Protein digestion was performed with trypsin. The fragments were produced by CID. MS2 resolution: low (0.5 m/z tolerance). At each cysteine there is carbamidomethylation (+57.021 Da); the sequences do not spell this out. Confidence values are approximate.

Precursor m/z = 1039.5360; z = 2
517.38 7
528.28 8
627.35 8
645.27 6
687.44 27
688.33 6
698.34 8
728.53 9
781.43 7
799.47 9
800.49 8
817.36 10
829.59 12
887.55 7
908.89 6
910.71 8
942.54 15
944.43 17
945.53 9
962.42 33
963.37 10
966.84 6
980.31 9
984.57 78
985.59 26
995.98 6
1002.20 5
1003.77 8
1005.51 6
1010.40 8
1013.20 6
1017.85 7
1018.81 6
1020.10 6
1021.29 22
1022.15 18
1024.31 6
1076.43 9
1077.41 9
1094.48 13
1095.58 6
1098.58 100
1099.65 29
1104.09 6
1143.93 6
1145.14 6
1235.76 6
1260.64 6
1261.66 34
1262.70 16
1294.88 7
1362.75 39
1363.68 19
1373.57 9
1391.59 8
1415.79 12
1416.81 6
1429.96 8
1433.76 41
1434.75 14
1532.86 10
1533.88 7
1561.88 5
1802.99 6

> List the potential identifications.
SESIEVATYNPSLGLQLEK (almost certain)

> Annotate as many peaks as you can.
1098.58 -> y(10), 984.57 -> y(9), 1433.76 -> y(13), 1362.75 -> y(12), 1261.66 -> y(11), 962.42 -> b(9)-H2O, 1099.65 -> y(10) 13C, 687.44 -> y(6), 985.59 -> y(9) 13C, 1363.68 -> y(12) 13C, 1262.70 -> y(11) 13C, 1434.75 -> y(13) 13C, 1094.48 -> b(10), 1415.79 -> y(13)-H2O, 963.37 -> b(9)-H2O 13C, 817.36 -> b(8), 1532.86 -> y(14), 1076.43 -> b(10)-H2O, 980.31 -> b(9), 1373.57 -> b(13)-H2O, 799.47 -> b(8)-H2O, 1391.59 -> b(13), 528.28 -> b(5)-H2O, 800.49 -> y(7), 627.35 -> b(6)-H2O, 698.34 -> b(7)-H2O, 517.38 -> y(4), 1533.88 -> y(14) 13C, 887.55 -> y(8), 645.27 -> b(6), 1802.99 -> b(17), 1095.58 -> b(10) 13C, 1260.64 -> b(12)-H2O, 995.98 -> y(18) 2+, 1561.88 -> b(15)

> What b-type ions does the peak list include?
b6, b8, b9, b10, b13, b15 and b17.